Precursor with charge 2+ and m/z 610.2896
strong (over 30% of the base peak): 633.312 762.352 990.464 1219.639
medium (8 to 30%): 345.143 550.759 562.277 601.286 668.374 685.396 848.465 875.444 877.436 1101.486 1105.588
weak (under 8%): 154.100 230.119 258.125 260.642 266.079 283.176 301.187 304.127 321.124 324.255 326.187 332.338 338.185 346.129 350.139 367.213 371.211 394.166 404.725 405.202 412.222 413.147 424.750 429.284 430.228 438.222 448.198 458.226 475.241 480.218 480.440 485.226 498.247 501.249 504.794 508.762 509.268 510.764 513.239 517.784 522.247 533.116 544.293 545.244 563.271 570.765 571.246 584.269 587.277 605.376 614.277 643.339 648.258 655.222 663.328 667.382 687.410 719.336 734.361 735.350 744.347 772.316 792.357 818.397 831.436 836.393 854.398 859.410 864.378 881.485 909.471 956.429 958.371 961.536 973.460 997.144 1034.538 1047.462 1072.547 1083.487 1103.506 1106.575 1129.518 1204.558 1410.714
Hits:
1. TQDIEASHYR | high, 99%
PTMs: none; Calculated mass: 1218.5629 Da; Backbone bonds with an ion: 7 of 9; Protein: Complement C5 (C5, P01031); Position in protein: 1383-1392; Order not fixed by the main ion series: T1-Q2, Y9-R10
Matched peaks:
338.19: y2
345.14: b3
430.23: a4
438.22: y7^2+
458.23: b4
475.24: y3
545.24: y4-NH3
550.76: y9-H2O^2+
562.28: y4
587.28: b5
601.29: p-H2O^2+
633.31: y5
744.35: y6-H2O
762.35: y6
864.38: b8-H2O
875.44: y7
990.46: y8
1101.49: y9-NH3

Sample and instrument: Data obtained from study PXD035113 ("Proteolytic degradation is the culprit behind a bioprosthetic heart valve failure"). Sampled organism(s): Homo sapiens. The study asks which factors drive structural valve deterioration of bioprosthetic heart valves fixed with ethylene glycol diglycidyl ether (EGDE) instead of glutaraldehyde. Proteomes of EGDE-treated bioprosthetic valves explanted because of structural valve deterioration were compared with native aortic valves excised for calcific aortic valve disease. The digesting enzyme was trypsin. Acquisition was done on maXis.